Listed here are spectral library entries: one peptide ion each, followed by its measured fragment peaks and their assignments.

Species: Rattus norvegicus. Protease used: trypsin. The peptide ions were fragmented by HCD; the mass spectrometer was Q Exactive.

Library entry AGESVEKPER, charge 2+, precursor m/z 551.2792
158.963 = 8
170.168 = 5
172.061 = 4
175.118 = 30 (y(1)+)
186.654 = 4
187.108 = 4 (internal-SV)
210.587 = 4
240.135 = 6
245.668 = 6
256.092 = 6
258.107 = 11 (b(3)+)
306.930 = 72
314.504 = 6
323.958 = 9
324.942 = 100
327.130 = 12 (b(4)-H2O+)
374.093 = 6
401.212 = 37 (y(3)+)
422.728 = 25 (y(7)++)
487.265 = 9
488.192 = 23
515.761 = 12 (y(9)++)
529.307 = 32 (y(4)+)
543.297 = 53
658.353 = 55 (y(5)+)
757.416 = 25 (y(6)+)
804.085 = 7
844.441 = 26 (y(7)+)
897.867 = 7
942.461 = 7
Estimated confidence: very high, 99%

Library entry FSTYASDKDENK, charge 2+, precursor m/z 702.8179
147.113 = 12 (y(1)+)
158.963 = 11
162.092 = 8
175.119 = 15
207.112 = 17 (a(2)+)
217.096 = 9 (b(2)-H2O+)
218.329 = 10
228.115 = 8
235.106 = 14 (b(2)+)
237.123 = 23
261.155 = 16 (y(2)+)
288.730 = 9
300.133 = 12
314.296 = 12
318.144 = 59 (b(3)-H2O+)
334.140 = 13
390.197 = 13 (y(3)+)
453.707 = 13 (y(8)++)
484.003 = 14
486.225 = 13
505.227 = 12 (y(4)+)
526.433 = 12
535.243 = 14 (y(9)++)
603.785 = 20
611.697 = 14
633.326 = 19 (y(5)+)
662.826 = 13
674.996 = 12
676.263 = 14
680.296 = 13
835.375 = 77 (y(7)+)
906.410 = 100 (y(8)+)
956.419 = 41
1005.511 = 18
1069.478 = 24 (y(9)+)
1070.468 = 18
1171.533 = 17
1257.563 = 16 (y(11)+)
Estimated confidence: very high, 99%